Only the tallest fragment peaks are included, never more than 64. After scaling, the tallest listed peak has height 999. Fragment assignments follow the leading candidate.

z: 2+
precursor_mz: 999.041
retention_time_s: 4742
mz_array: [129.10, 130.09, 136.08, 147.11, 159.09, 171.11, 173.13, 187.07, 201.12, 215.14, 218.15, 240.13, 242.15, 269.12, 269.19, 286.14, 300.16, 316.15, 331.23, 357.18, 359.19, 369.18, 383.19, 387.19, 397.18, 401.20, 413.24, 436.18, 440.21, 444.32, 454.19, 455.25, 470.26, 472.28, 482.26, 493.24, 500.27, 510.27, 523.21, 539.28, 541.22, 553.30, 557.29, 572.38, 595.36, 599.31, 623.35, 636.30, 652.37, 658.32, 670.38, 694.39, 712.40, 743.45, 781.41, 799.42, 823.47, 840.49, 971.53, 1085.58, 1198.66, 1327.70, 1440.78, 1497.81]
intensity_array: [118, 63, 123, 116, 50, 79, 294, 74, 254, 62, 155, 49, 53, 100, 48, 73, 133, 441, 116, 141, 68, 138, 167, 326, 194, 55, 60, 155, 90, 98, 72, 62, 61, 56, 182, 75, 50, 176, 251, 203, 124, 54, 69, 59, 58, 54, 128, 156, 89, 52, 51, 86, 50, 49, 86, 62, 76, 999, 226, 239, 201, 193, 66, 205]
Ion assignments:
147.11: y1 +K
218.15: y2 +A
331.23: y3 +L
444.32: y4 +L
572.38: y5 +Q
743.45: y7 +GN
840.49: y8 +P
971.53: y9 +M
1085.58: y10 +N
1198.66: y11 +L
1327.70: y12 +E
1440.78: y13 +L
1497.81: y14 +G
201.12: b2 +TV
316.15: b3 +D
387.19: b4 +A
500.27: b5 +L
557.29: b6 +G
670.38: b7 +L
799.42: b8 +E
129.10: y1-H2O
130.09: y1-NH3
823.47: y8-NH3
369.18: b4-H2O
482.26: b5-H2O
539.28: b6-H2O
652.37: b7-H2O
781.41: b8-H2O
173.13: a2
359.19: a4
472.28: a5
171.11: internal LG
187.07: internal DA
242.15: internal QL
269.12: internal PGN
300.16: internal DAL
357.18: internal ELN
397.18: internal PGNQ
470.26: internal LELN
510.27: internal PGNQL
623.35: internal PGNQLL
Best match: TVDALGLELNMPGNQLLAK
Reliability: confident, 99%
Formula: C87H149N23O28S; Monoisotopic mass: 1996.0663 Da; Bonds covered: 16 of 18; Taxon: Drosophila melanogaster; Neutral mass: 1996.067 Da; Residues whose order the peaks leave open: T1-V2, G13-N14

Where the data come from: Source species: Drosophila melanogaster. Proteolytic enzyme: trypsin. Fragmentation by HCD; spectra measured on Q Exactive.